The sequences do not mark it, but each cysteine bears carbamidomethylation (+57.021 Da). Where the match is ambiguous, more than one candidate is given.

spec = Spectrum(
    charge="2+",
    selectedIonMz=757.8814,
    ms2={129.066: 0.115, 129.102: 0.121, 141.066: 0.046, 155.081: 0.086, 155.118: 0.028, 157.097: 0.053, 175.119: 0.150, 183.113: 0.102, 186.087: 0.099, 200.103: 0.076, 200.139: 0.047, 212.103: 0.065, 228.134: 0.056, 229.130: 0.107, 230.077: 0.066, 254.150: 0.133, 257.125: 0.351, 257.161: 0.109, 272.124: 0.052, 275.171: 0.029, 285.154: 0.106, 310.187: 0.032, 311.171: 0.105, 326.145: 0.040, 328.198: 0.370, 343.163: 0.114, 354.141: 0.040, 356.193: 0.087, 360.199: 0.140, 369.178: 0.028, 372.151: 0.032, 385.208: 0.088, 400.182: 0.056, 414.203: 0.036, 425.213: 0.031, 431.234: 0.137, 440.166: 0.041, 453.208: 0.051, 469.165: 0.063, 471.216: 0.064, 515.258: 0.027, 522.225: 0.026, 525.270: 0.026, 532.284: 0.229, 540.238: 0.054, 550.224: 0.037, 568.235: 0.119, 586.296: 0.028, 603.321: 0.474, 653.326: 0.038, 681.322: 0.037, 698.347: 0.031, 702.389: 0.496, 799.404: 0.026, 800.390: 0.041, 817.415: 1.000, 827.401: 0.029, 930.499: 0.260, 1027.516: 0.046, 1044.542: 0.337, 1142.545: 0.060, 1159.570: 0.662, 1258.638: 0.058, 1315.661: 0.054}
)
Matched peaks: y_1 +R at 175.119, y_3 +GQ at 360.199, y_4 +A at 431.234, y_5 +T at 532.284, y_6 +A at 603.321, y_7 +V at 702.389, y_8 +D at 817.415, y_9 +I at 930.499, y_10 +N at 1044.542, y_11 +D at 1159.570, y_12 +V at 1258.638, y_13 +G at 1315.661, b_2 +AG at 129.066, b_3 +A at 200.103, b_4 +G at 257.125, b_5 +V at 356.193, b_6 +D at 471.216, b_8 +NI at 698.347, y_5-NH3 at 515.258, y_6-NH3 at 586.296, y_8-H2O at 799.404, y_8-NH3 at 800.390, y_10-NH3 at 1027.516, y_11-NH3 at 1142.545, b_6-H2O at 453.208, b_7-NH3 at 568.235, b_8-NH3 at 681.322, a_4 at 229.130, a_5 at 328.198, internal-GV-CO at 129.102, internal-GV at 157.097, internal-GQ at 186.087, internal-NI-CO at 200.139, internal-NI at 228.134, internal-DN at 230.077, internal-GVD at 272.124, internal-GAGV at 285.154, internal-DNI at 343.163
Sequences that fit:
1. AGAGVDNIDVATAGQR	near certain
Precursor error: -0.2 ppm; Explained intensity: 82%; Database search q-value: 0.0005; Precursor neutral mass: 1513.748 Da

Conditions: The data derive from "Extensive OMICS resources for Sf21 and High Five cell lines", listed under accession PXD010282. The study's record names Spodoptera frugiperda and Trichoplusia ni. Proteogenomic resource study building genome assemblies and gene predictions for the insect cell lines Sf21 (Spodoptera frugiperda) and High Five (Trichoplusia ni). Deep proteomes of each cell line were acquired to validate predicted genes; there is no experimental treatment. Sample conditions: strain: Sf21; material: cells; extract: tryptic peptides, high pH reversed-phase prefractionated; method: MaxQuant Andromeda peak list, HCD FTMS. Digestion was done with trypsin. Note that fragments of known charge are reported as if singly charged.